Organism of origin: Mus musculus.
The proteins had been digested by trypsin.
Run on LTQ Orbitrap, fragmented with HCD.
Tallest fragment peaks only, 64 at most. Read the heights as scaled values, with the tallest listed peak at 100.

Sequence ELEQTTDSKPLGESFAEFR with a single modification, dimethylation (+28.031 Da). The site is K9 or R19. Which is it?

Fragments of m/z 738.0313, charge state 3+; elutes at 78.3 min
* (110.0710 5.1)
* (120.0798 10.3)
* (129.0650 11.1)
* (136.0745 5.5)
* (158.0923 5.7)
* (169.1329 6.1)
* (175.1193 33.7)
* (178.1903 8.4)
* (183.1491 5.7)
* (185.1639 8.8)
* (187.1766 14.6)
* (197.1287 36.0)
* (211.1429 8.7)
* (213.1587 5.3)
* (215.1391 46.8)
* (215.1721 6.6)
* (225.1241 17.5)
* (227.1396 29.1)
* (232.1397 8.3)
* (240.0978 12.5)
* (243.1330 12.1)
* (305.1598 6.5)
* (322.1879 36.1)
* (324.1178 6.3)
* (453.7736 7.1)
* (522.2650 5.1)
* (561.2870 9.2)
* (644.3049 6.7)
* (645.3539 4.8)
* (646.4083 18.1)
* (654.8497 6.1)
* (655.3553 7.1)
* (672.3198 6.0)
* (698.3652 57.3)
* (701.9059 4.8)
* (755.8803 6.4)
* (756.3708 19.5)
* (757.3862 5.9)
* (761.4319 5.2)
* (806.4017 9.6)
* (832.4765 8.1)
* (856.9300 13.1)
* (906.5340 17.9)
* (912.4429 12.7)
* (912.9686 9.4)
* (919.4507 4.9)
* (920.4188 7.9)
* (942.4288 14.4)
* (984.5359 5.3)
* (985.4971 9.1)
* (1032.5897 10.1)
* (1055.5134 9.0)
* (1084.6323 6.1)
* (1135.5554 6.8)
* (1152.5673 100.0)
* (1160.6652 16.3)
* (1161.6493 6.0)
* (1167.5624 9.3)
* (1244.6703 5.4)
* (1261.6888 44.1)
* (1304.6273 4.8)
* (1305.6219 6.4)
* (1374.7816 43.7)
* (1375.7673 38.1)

A modification at K9 accounts for y1 at 175.1193, y2 at 322.1879 and y10 at 1152.5673, whereas one at R19 does not. The residue carrying it is K9: ELEQTTDSK(+28.03)PLGESFAEFR.

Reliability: very likely, 90%
Marked peaks: y1 +R (175.1193); y2 +F (322.1879); y4 +AE (522.2650); y6 +SF (756.3708); y8 +GE (942.4288); y9 +L (1055.5134); y10 +P (1152.5673); y11++ +K(+28.03) (654.8497); y12++ +S (698.3652); y13++ +D (755.8803); y14++ +T (806.4017); y15++ +T (856.9300); b2 +EL (243.1330); y1-NH3 (158.0923); y2-NH3 (305.1598); y10-NH3 (1135.5554); y16-NH3++ (912.4429); b2-H2O (225.1241); a2 (215.1391); internal PL-CO (183.1491); internal PL (211.1429); imm(F) (120.0798); y11++ isotope (655.3553)